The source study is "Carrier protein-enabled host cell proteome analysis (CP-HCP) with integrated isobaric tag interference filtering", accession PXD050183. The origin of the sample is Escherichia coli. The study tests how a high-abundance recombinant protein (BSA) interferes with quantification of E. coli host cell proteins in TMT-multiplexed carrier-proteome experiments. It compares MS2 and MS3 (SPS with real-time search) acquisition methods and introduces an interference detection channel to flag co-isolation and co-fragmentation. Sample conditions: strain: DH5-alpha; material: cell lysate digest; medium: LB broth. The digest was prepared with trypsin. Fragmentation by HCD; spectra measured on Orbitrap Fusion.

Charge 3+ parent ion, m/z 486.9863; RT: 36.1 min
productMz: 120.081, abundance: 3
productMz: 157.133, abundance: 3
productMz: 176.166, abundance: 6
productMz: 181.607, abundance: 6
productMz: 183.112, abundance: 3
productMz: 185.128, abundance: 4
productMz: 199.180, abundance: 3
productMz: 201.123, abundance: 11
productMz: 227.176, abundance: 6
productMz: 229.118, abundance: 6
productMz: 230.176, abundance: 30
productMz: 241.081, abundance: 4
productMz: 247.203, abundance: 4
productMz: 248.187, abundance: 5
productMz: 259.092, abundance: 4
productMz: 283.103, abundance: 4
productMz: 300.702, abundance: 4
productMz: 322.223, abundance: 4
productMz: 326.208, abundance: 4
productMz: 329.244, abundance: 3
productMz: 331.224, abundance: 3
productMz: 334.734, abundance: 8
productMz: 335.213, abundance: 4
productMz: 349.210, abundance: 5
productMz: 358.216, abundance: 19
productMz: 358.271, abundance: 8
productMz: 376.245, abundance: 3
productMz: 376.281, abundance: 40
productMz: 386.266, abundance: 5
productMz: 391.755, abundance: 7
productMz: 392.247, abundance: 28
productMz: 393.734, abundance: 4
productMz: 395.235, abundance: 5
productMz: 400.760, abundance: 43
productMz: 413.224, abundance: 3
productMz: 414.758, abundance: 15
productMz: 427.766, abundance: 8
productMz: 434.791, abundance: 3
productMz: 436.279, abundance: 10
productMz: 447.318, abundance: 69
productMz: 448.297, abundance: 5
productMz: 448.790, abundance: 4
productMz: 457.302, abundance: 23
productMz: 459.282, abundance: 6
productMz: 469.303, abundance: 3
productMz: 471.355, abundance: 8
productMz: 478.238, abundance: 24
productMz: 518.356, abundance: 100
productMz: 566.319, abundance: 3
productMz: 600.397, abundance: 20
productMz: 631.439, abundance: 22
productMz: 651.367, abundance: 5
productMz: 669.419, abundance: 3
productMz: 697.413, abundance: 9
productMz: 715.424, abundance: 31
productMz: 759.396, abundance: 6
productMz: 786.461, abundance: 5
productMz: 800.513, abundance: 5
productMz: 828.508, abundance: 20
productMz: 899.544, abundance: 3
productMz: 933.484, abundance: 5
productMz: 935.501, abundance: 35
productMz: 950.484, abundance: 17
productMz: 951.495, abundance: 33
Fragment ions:
- y1 +K[+229.1629], 376.281
- y2 +A, 447.318
- y3 +A, 518.356
- y4 +L, 631.439
- b2 +K[+229.1629]L, 471.355
- b3 +E, 600.397
- b3^2, 300.702
- b4 +D, 715.424
- b4^2, 358.216
- b5 +L, 828.508
- b5^2, 414.758
- y1-H2O, 358.271
- b2-H2O^2, 227.176
- b4-H2O, 697.413
- b4-H2O^2, 349.210
- a5, 800.513
- internal LA-CO, 157.133
- internal LA, 185.128
Sequence: K[+229.1629]LEDLLAAK[+229.1629], probability 0.70; else [+229.1629]-KLEDLLAAK[+229.1629], probability 0.25
These differ only in where the modification sits.
Protein match: Transaldolase A (talA, P0A869)
Position in protein: 307-315
Species: Escherichia coli
Precursor neutral mass: 1457.937 Da